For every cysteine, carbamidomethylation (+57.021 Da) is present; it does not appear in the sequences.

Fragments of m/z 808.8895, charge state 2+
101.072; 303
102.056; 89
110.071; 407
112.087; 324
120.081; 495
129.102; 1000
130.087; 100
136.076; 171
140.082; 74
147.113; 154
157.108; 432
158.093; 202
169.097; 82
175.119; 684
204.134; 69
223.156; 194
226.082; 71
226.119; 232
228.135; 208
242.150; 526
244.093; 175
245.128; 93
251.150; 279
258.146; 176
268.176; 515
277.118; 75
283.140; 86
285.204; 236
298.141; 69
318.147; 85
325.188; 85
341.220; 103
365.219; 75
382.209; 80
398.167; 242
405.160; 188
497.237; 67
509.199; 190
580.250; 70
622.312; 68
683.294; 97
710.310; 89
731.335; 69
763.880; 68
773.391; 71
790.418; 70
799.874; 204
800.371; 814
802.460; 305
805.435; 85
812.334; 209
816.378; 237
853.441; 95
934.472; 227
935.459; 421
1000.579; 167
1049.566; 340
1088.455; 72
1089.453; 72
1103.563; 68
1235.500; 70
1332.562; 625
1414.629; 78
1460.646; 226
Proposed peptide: RKPFFEECSNFR (0.99)
Calculated mass: 1615.7565 Da
Mass error: +4.9 ppm
Source protein: Pentafunctional AROM polypeptide (aro-1, Q8X071)
Residues: 994-1005
Protein's organism: Neurospora crassa
Stretches of unproven order: F5-E6, C8-F11
Interpreted peaks: 102.056: imm E, 112.087: imm R-NH3, 120.081: imm F, 157.108: y1-H2O, 158.093: y1-NH3, 175.119: y1, 268.176: b2-NH3, 285.204: b2, 683.294: y5, 799.874: parent-H2O^2, 800.371: parent-NH3^2, 805.435: b6, 812.334: y6, 934.472: b7, 1088.455: y8, 1089.453: y8+i, 1235.500: y9, 1332.562: y10, 1460.646: y11

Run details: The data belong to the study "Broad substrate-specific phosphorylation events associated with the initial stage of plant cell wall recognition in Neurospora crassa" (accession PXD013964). The sample derives from Neurospora crassa. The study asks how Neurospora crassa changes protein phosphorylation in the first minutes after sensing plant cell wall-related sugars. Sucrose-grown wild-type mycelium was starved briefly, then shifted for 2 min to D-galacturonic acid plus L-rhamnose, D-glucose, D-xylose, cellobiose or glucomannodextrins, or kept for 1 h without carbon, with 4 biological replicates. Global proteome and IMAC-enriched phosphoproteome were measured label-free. Sample conditions: strain: FGSC 2489; genotype: wild type; medium: Vogel's salts, pre-grown on 2% sucrose; treatment: glucomannodextrins; dose: 2 mM; time: 2 minute. The digesting enzyme was trypsin. The mass spectrometer used for acquisition was Q Exactive.